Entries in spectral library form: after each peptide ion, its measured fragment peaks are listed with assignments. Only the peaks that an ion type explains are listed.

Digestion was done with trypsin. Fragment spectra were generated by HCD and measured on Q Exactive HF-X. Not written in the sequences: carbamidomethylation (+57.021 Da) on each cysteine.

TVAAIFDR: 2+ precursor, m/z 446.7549
> 115.088 2 int(AA-CO)
> 120.083 15 immonium F
> 143.084 1 int(AA)
> 143.120 2 int(VA-CO)
> 158.095 2 y1-NH3
> 171.115 2 int(VA)
> 173.131 100 a2
> 175.121 27 y1
> 201.126 29 b2
> 233.168 4 int(IF-CO)
> 235.111 1 int(FD-CO)
> 256.169 3 int(AAI)
> 261.162 1 int(IF)
> 263.106 2 int(FD)
> 272.163 6 b3
> 273.123 2 y2-NH3
> 290.150 1 y2
> 343.201 2 b4
> 420.192 4 y3-NH3
> 437.221 7 y3
> 533.283 1 y4-NH3
> 550.306 16 y4
> 621.344 14 y5
> 692.382 71 y6
> 791.458 1 y7
Probability: 99%

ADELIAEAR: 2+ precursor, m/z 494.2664
> 102.057 19 immonium E
> 159.079 26 a2
> 175.122 30 y1
> 187.074 73 b2
> 246.160 47 y2
> 316.118 66 b3
> 358.168 14 int(DEL)
> 429.204 18 b4
> 446.242 94 y4
> 559.328 100 y5
> 672.415 45 y6
> 801.457 25 y7
Probability: 99%

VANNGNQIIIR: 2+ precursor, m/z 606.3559
> 143.120 73 a2
> 171.115 65 b2
> 175.122 87 y1
> 285.163 31 b3
> 288.208 95 y2
> 401.292 83 y3
> 514.379 52 y4
> 642.440 41 y5
> 756.487 39 y6
> 813.507 100 y7
> 927.550 65 y8
> 1024.560 27 y9-NH3
> 1041.595 65 y9
> 1112.629 22 y10
Probability: 99%